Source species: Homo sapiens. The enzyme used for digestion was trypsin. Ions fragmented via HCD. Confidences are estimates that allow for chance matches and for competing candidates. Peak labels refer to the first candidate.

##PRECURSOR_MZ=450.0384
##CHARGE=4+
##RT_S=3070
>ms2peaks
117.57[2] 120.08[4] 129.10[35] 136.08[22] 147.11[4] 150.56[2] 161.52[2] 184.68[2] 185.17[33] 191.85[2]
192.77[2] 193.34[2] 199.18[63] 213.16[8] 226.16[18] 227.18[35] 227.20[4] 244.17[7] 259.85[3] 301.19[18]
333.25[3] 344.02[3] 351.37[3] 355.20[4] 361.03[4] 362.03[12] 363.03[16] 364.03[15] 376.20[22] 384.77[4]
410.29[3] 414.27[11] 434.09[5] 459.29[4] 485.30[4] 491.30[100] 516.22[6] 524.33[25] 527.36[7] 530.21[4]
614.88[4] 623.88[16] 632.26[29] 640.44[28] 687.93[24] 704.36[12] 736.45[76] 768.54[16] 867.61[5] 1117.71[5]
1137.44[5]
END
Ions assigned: y1 (147.11) | y2 (244.17) | y3 (301.19) | y4 (414.27) | y5 (527.36) | y6 (640.44) | y7 (768.54) | y7(2+) (384.77) | y8 (867.61) | y10 (1117.71) | y11(2+) (623.88) | y12(2+) (687.93) | y13(2+) (736.45) | y13(3+) (491.30) | y14(3+) (524.33) | b2 (227.18) | y1-H2O (129.10) | y2-H2O (226.16) | y11-H2O(2+) (614.88) | a2 (199.18) | int. LV-CO (185.17) | int. LV (213.16) | int. PKE (355.20) | int. PKESYV (704.36) | Imm-Y (136.08)
Best match: LLVPKESYVKLLIGPK
Reliability: almost certain
Modifications: none | Explained intensity: 78% | Bond coverage: 13 of 15 | Taxon: Homo sapiens | Stretches of unproven order: S7-Y8